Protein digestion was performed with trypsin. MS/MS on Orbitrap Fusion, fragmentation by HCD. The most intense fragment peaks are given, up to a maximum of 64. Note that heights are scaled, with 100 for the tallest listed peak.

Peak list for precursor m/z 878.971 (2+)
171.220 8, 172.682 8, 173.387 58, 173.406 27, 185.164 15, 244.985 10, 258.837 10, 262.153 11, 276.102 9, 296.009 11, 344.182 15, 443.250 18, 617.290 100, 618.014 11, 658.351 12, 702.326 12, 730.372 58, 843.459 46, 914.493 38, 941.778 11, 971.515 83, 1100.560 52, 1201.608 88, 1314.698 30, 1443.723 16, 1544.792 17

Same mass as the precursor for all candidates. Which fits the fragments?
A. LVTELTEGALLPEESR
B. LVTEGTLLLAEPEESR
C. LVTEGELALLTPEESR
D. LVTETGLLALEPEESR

A: LVTELTEGALLPEESR. b and y ions with a match: 12 for A, 6 for B, 6 for C and 6 for D.

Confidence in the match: almost certain, 99%
Annotation: a2 at 185.164, y2 at 262.153, internal TEL at 344.182, b4 at 443.250, y5 at 617.290, y6 at 730.372, b8 at 843.459, b9 at 914.493, y9 at 971.515, y10 at 1100.560, y11 at 1201.608, y12 at 1314.698, y13 at 1443.723, y14 at 1544.792